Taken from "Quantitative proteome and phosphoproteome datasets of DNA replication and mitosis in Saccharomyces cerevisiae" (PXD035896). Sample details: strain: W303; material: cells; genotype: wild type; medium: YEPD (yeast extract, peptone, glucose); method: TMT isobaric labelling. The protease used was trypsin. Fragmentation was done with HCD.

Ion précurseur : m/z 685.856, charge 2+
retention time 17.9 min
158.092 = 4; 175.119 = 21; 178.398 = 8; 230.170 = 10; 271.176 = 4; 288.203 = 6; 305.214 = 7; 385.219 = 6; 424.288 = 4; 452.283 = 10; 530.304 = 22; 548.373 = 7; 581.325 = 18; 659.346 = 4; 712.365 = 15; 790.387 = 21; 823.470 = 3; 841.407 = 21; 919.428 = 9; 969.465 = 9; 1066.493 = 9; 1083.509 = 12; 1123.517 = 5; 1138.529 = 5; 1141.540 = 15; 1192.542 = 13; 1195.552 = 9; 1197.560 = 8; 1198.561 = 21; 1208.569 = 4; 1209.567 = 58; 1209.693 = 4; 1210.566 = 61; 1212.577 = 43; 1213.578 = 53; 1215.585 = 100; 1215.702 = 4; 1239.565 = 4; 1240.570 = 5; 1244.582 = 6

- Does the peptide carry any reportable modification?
  Modified: yes (a TMTpro tag on the N-terminus).

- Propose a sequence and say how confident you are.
  [TMTpro]-FEMEQNLR
How sure: 0.99

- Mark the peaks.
  158.09: y1-NH3+; 175.12: y1+; 271.18: y2-NH3+; 288.20: y2+; 305.21: tag ion; 385.22: y3-NH3+; 424.29: a1+; 452.28: b1+; 530.30: y4+; 581.33: b2+; 659.35: y5+; 712.37: b3+; 790.39: y6+; 841.41: b4+; 919.43: y7+; 969.47: b5+; 1083.51: b6+

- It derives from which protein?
  Keratin, type I cytoskeletal 9 (KRT9, P35527, Homo sapiens), residues 243 to 250.

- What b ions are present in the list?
  b1, b2, b3, b4, b5 and b6.

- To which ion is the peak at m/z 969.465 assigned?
  Peak at m/z 969.465, assigned b5+: the first 5 residues (FEMEQ), charge 1+.

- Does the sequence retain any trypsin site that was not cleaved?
  Count: 0.